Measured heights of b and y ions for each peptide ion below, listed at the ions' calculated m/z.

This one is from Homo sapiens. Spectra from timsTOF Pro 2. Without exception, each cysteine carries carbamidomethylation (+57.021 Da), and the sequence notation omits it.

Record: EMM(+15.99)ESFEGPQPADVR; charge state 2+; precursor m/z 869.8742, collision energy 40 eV
274.187	66	y2
389.214	75	y3
408.126	67	b3
460.251	65	y4
537.168	72	b4
557.304	100	y5
624.200	57	b5
685.363	73	y6
771.269	45	b6
782.416	98	y7
839.437	96	y8
900.311	40	b7
957.333	47	b8
968.480	33	y9
1054.386	50	b9
1115.548	62	y10
1182.444	53	b10
1202.580	57	y11
1331.623	5	y12
1350.534	55	b12

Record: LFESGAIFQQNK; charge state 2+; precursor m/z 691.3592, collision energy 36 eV
389.214	60	y3
477.234	61	b4
517.273	48	y4
605.293	62	b6
664.341	56	y5
718.377	41	b7
777.425	34	y6
848.462	100	y7
905.484	56	y8
992.516	73	y9
993.504	83	b9
1121.559	44	y10
1121.563	77	b10

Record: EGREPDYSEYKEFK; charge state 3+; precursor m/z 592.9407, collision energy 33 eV
294.181	37	y2
342.651	35	b6^2+
343.172	53	b3
423.224	14	y3
424.183	53	b7^2+
465.732	55	y7^2+
467.699	44	b8^2+
472.215	24	b4
547.264	47	y8^2+
551.319	25	y4
569.268	15	b5
613.752	3	b10^2+
677.799	29	b11^2+
684.295	100	b6
714.382	33	y5
742.320	26	b12^2+
795.875	32	y12^2+
815.855	72	b13^2+
824.386	36	y13^2+
843.425	39	y6
847.358	21	b7
930.457	15	y7
934.390	28	b8
1063.433	65	b9
1093.520	37	y8
1226.496	24	b10

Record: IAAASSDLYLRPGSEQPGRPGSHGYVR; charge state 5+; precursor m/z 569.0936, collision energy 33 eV
256.166	64	b3
414.235	90	b5
494.272	64	y4
514.773	98	y9^2+
543.284	90	y10^2+
591.810	81	y11^2+
616.294	48	b7
655.839	100	y12^2+
718.363	37	y6
720.361	50	y13^2+
763.877	83	y14^2+
775.385	52	y7
792.387	81	y15^2+
830.420	50	b16^2+
840.914	39	y16^2+
872.437	48	y8
975.506	16	y18^2+
1034.035	98	b20^2+

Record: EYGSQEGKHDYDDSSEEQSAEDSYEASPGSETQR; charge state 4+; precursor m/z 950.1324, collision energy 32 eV
387.691	96	y7^2+
404.225	73	y3
431.207	75	y8^2+
533.268	77	y4
612.778	79	y11^2+
677.321	70	y6
774.374	100	y7
861.406	65	y8
932.443	58	y9

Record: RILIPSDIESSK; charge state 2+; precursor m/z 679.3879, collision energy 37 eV
321.177	42	y3
383.277	30	b3
450.219	33	y4
496.361	80	b4
563.304	47	y5
678.330	100	y6
680.445	18	b6
765.362	21	y7
795.472	51	b7
862.415	33	y8
908.556	22	b8
975.499	38	y9
1037.599	14	b9
1124.631	24	b10
1211.663	7	b11